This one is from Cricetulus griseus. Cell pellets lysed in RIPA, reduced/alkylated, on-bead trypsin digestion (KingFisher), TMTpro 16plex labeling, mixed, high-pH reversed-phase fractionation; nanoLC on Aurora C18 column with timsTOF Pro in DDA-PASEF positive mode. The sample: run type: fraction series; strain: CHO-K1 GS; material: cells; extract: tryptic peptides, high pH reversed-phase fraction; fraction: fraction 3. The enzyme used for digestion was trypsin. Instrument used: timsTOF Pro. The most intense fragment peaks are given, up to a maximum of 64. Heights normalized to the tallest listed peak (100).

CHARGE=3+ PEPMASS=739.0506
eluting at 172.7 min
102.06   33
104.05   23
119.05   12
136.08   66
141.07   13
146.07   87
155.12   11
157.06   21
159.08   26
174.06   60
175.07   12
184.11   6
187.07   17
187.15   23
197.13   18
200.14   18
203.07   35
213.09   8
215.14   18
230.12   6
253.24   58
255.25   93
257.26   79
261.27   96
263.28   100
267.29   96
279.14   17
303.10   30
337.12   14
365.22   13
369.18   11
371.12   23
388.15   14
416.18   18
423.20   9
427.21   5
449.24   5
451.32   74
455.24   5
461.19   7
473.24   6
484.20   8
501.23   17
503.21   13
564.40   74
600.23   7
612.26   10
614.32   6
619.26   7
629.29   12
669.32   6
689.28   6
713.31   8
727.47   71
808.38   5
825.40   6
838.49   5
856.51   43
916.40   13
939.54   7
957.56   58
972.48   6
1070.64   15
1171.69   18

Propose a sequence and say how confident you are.
(+42.01)-MELSDANLQTLTEYLK(+304.21) (prob. 99%)

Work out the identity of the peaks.
451.32 = y1 | 564.40 = y2 | 727.47 = y3 | 856.51 = y4 | 957.56 = y5 | 1070.64 = y6 | 1171.69 = y7 | 174.06 = b1 | 303.10 = b2 | 416.18 = b3 | 503.21 = b4 | 689.28 = b6 | 916.40 = b8 | 838.49 = y4-H2O | 939.54 = y5-H2O | 600.23 = b5-H2O | 146.07 = a1 | 197.13 = internal TL-H2O | 215.14 = internal TL | 230.12 = internal QT | 102.06 = immonium E | 104.05 = immonium M | 136.08 = immonium Y

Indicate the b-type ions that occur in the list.
b1, b2, b3, b4, b6 and b8.

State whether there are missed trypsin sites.
No missed sites.